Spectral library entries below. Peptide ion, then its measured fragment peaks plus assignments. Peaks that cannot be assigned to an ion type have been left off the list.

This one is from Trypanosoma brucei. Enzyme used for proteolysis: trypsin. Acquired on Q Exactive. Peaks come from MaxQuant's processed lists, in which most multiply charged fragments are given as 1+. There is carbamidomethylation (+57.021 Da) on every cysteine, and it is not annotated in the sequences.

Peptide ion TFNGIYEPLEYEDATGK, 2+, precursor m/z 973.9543
120.081	25	imm(F)
129.103	20	y1-18
130.086	10	y1-17
136.076	24	imm(Y)
147.113	15	y1
171.113	5	int GI
172.072	17	int NG
183.150	9	int PL-28
204.135	4	y2
211.145	5	int PL
221.129	42	a2
249.124	21	b2
262.119	4	int FN
285.157	20	int NGI
293.114	4	int YE
305.184	9	y3
319.140	9	int FNG
340.188	7	int EPL
376.220	7	y4
402.177	8	b4-18
420.189	27	b4
491.248	11	y5
503.252	7	int IYEP
620.291	12	y6
632.291	4	int PLEYE
783.357	24	y7
912.395	6	y8
1122.534	100	y10
1251.581	15	y11
1414.641	57	y12
Match probability: 99%

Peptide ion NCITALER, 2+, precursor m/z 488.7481
102.055	6	imm(E)
133.043	6	imm(C(cam))
158.092	5	y1-17
175.119	30	y1
247.086	9	a2
258.054	6	b2-17
275.081	36	b2
304.162	10	y2
388.165	7	b3
417.248	15	y3
589.332	100	y5
702.415	79	y6
862.439	3	y7
Match probability: 99%